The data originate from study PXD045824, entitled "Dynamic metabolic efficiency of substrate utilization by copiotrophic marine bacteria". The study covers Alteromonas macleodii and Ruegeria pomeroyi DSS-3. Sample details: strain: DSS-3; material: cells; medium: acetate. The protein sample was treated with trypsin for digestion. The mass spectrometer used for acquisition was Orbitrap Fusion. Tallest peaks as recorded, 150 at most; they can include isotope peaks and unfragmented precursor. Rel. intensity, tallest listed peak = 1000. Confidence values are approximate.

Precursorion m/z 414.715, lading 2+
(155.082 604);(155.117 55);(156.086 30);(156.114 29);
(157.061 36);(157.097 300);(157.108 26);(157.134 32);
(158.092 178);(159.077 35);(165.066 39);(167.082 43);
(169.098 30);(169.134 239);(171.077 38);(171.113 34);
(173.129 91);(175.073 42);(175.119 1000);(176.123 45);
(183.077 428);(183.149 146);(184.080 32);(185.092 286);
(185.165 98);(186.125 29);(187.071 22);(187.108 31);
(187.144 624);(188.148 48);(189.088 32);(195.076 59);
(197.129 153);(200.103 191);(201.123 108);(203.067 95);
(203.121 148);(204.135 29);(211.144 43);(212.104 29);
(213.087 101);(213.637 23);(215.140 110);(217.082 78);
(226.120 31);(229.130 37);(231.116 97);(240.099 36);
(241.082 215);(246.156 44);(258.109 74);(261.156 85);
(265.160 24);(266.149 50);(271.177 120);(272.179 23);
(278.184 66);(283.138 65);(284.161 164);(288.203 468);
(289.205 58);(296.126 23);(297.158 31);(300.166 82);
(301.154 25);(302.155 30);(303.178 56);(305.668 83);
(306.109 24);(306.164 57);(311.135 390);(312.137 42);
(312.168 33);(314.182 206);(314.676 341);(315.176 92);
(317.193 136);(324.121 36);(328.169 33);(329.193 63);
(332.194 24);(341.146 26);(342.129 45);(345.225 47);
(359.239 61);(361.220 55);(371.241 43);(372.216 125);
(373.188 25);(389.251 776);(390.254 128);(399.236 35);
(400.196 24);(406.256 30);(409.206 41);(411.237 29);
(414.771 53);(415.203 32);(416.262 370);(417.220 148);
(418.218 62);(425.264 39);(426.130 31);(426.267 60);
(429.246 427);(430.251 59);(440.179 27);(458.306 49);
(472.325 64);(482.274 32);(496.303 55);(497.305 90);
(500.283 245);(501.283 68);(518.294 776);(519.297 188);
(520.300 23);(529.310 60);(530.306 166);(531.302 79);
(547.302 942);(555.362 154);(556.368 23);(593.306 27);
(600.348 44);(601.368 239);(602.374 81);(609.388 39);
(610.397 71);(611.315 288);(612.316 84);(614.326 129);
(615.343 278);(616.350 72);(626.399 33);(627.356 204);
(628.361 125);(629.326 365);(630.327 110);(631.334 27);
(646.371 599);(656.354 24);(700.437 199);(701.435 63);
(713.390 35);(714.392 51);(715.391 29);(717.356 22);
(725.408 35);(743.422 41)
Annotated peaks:
175.12	y1
288.20	y2
389.25	y3
518.29	y4
183.08	b2
311.14	b3
440.18	b4
157.11	y1-H2O
158.09	y1-NH3
271.18	y2-NH3
371.24	y3-H2O
500.28	y4-H2O
629.33	y5-NH3
314.68	y5-H2O++
165.07	b2-H2O
155.08	a2
283.14	a3
156.09	a2 iso1
176.12	y1 iso1
184.08	b2 iso1
272.18	y2-NH3 iso1
289.21	y2 iso1
312.14	b3 iso1
315.18	y5-H2O++ iso1
390.25	y3 iso1
501.28	y4-H2O iso1
519.30	y4 iso1
520.30	y4 iso2
630.33	y5-NH3 iso1
631.33	y5-NH3 iso2
Interpretation: (-17.03)-QAQETLR 99%
PTMs: cyclisation to pyroglutamate on the N-terminus
Share of listed intensity explained: 37%
Bond coverage: 5 of 6
Source protein: Electron transfer flavoprotein subunit beta (etfB, Q5LVI1)
Residues: 67-73
Stretches of unproven order: Q1-A2
Probably co-isolated: LSPLNQR, 2+, precursor 414.24. Ions: b2 201.12, y2 303.18, y3 417.22, y4 530.31, y5 627.36, y6 714.39